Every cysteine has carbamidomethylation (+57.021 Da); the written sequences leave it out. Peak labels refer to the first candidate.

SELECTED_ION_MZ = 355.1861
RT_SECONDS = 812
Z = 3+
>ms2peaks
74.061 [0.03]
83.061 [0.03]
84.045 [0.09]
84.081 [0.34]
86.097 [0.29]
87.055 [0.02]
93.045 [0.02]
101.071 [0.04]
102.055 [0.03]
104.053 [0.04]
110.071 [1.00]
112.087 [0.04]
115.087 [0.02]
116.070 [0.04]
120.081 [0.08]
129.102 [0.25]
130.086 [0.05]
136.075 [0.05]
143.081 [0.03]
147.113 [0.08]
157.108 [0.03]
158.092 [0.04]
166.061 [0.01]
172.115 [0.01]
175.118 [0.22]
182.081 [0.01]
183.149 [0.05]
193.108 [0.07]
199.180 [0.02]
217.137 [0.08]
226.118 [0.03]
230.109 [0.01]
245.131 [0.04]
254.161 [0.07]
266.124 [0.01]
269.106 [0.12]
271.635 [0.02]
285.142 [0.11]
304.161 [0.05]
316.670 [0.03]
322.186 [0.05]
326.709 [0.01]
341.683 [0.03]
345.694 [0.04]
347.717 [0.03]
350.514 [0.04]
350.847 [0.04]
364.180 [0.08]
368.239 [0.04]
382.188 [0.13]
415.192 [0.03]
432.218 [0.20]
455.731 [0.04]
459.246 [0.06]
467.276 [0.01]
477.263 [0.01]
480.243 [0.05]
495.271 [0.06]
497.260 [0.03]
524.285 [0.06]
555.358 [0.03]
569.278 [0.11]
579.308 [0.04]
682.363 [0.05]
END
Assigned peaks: 175.118 y1 +R; 304.161 y2 +E; 432.218 y3 +Q; 569.278 y4 +H; 285.142 y4^2; 682.363 y5 +I; 341.683 y5^2; 269.106 b2 +HM; 382.188 b3 +I; 495.271 b4 +I; 316.670 b5^2 +H; 157.108 y1-H2O; 158.092 y1-NH3; 415.192 y3-NH3; 364.180 b3-H2O; 477.263 b4-H2O; 467.276 a4; 217.137 int(MI-CO); 245.131 int(MI); 266.124 int(HQ); 84.045 imm. E-H2O; 86.097 imm. L/I; 101.071 imm. Q; 102.055 imm. E; 104.053 imm. M; 110.071 imm. H; 112.087 imm. R-NH3
Sequence: HMIIHQER (0.99)
Chemical formula: C45H74N16O12S
Intensity explained: 61%
Cleavages seen: 6 of 7
Protein's organism: Homo sapiens
Neutral mass: 1062.536 Da
Order not shown by the fragments: H1-M2

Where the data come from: Species of origin: Homo sapiens. Recorded for this sample: strain: K562; treatment: none (nuclear proteome); extract: nuclear extract, FASP digest; method: label-free, SAX fractionation; fraction: SAX pH 11. Digested with trypsin. Fragmentation by HCD.